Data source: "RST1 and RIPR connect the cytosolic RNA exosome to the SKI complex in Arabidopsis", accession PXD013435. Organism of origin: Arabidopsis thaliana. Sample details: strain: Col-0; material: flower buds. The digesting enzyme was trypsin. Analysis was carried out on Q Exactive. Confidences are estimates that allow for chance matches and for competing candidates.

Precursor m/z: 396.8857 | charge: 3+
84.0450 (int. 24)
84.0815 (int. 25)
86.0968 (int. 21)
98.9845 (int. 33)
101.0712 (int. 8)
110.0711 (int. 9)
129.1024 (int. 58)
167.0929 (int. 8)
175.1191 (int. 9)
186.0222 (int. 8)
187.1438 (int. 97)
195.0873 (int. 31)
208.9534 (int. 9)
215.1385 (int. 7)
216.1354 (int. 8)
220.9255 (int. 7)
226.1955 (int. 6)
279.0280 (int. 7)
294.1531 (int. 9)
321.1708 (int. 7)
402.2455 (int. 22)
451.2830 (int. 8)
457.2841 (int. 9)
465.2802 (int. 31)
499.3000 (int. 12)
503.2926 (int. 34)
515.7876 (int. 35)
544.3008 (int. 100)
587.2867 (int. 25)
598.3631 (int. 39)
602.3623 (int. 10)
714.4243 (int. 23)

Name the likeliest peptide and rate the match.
{"TGSRGQVTQVR": "secure"}

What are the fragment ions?
  175.12 y1+
  402.25 y3+
  503.29 y4+
  602.36 y5+
  515.79 y9++
  544.30 y10++
  587.29 b6+
  294.15 b6++
  84.05 imm. Q-NH3
  101.07 imm. Q